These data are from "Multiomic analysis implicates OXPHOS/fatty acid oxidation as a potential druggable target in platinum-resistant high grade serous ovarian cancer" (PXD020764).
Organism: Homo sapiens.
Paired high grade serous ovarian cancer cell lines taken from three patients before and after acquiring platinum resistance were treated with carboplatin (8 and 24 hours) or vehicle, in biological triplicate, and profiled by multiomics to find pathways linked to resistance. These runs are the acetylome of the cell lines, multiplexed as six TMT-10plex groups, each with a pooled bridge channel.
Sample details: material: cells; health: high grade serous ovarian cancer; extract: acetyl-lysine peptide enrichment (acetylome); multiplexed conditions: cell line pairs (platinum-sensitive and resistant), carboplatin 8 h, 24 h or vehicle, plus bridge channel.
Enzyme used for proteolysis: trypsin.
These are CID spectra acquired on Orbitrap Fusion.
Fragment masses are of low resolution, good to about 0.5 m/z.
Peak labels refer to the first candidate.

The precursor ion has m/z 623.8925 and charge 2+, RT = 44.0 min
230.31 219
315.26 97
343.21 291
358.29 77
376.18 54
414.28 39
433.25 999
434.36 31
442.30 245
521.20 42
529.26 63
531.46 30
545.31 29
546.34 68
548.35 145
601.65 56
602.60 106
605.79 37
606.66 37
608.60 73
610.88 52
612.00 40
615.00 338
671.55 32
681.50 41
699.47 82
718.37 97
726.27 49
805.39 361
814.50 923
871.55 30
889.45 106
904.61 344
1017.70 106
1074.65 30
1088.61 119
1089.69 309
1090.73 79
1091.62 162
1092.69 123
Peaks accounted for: y1 at 376.18; y2 at 433.25; y3 at 548.35; y4 at 718.37; y5 at 805.39; y6 at 904.61; b1 at 343.21; b2 at 442.30; b3 at 529.26; b4 at 699.47; b5 at 814.50; b6 at 871.55; y1-H2O at 358.29; b4-H2O at 681.50; a1 at 315.26; a2 at 414.28; precursor-H2O++ at 615.00; y2 M+1 at 434.36
Matches:
#1 (+229.16)-LVSK(+42.01)DGK(+229.16): near certain
Mods: a TMT 6/10/11-plex tag on the N-terminus, acetylation on K4 and a TMT 6/10/11-plex tag on K7
Bond coverage: 6 of 6
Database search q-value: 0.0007
Source protein: Nucleolin (NCL, P19338)
Position in protein: 421-427
Taxon: Homo sapiens
Observed mass: 1245.770 Da